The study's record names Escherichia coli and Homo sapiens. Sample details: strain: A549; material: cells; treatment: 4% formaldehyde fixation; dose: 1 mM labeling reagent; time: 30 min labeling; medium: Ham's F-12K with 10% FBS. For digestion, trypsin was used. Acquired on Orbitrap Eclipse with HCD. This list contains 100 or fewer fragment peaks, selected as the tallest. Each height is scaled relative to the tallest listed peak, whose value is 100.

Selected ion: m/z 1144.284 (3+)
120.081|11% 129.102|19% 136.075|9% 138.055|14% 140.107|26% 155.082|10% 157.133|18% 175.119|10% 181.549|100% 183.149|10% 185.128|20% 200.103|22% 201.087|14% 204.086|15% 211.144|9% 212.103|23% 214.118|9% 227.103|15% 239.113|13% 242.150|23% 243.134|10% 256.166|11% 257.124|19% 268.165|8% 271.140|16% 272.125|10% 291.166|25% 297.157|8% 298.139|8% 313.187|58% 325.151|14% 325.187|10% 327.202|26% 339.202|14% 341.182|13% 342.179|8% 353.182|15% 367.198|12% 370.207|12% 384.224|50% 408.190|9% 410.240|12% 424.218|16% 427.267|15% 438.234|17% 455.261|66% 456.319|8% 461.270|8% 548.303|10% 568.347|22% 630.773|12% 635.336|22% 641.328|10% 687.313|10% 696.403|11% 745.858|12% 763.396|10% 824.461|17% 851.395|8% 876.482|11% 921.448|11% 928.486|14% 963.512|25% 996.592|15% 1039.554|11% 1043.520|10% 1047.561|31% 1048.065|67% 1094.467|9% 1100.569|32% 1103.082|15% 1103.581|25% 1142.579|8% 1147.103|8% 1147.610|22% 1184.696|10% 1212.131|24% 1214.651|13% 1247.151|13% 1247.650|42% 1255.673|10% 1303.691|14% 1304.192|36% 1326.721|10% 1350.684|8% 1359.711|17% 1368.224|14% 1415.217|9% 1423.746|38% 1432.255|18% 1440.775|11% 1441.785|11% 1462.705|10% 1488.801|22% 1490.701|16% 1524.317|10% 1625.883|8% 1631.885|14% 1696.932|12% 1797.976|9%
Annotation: y3 +GSK (291.166), y5 +GI (461.270), y6 +S (548.303), y7 +S (635.336), y8 +Q (763.396), y9 +L (876.482), y10 +S (963.512), y11 +H (1100.569), y14 +NLL (1440.775), y15 +K[Carbamidomethyl] (1625.883), y16 +A (1696.932), y17 +T (1797.976), y20++ +PEA (1048.065), y22++ +AQ (1147.610), y23++ +E (1212.131), y24++ +A (1247.650), y25++ +L (1304.192), y26++ +Q (1368.224), y27++ +Q (1432.255), y28++ +I (1488.801), y29++ +A (1524.317), b2 +AL (185.128), b3 +Q (313.187), b4 +A (384.224), b5 +A (455.261), b6 +I (568.347), b7 +Q (696.403), b8 +Q (824.461), y1-H2O (129.102), y14-NH3 (1423.746), y20-NH3++ (1039.554), y21-H2O++ (1103.082), y21-NH3++ (1103.581), y26-NH3++ (1359.711), b4-NH3 (367.198), b5-NH3 (438.234), a2 (157.133), a5 (427.267), int QA (200.103), int AE (201.087), int PE (227.103), int LQ (242.150), int AAI (256.166), int QQ (257.124), int QAA (271.140), int AEA (272.125), int AQP (297.157), int PEA (298.139), int IQQ (370.207), y14 isotope (1441.785)
Leading candidate: ALQAAIQQLAEAQPEATAK[Carbamidomethyl]NLLHSLQSSGIGSK, high
Intensity explained: 59%; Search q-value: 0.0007; Protein: Stalled ribosome sensor GCN1 (GCN1, Q92616); Residues: 69-101; Measured neutral mass: 3429.830 Da; Residues the ladder does not order: A1-L2, A12-Q13, P14-A16, N20-L22, G29-I30, G31-K33